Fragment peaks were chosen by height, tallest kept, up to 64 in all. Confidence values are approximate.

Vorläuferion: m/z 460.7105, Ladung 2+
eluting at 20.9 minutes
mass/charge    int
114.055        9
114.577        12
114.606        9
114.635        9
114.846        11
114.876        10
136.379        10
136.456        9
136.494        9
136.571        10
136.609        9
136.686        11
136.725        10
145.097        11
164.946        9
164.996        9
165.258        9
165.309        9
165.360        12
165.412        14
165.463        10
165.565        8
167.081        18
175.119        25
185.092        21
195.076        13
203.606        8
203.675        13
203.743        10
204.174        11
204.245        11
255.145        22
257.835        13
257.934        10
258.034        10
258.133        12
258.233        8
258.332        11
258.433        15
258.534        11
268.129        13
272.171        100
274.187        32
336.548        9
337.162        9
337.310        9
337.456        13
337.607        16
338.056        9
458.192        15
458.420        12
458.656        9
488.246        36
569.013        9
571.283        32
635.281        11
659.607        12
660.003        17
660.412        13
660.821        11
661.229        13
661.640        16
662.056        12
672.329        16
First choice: (ac)-AATM(ox)SEPR [0.99]
Molecular formula: C36H61N11O15S; Theoretical neutral mass: 919.4069 Da; Error: -0.5 ppm; From protein: Pyrroline-5-carboxylate reductase 3 (Pycr3, Q9DCC4); Residues the ladder does not order: S5-E6
Peak assignments: 114.055 b(1)+, 167.081 b(2)-H2O+, 175.119 y(1)+, 185.092 b(2)+, 255.145 y(2)-NH3+, 268.129 b(3)-H2O+, 272.171 y(2)+, 488.246 y(4)+, 571.283 y(5)-CH4SO+, 635.281 y(5)+, 672.329 y(6)-CH4SO+

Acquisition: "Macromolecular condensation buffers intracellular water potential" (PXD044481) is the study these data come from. This sample is of Mus musculus origin. Proteolysis: trypsin. The instrument was Q Exactive, and the fragmentation method was HCD.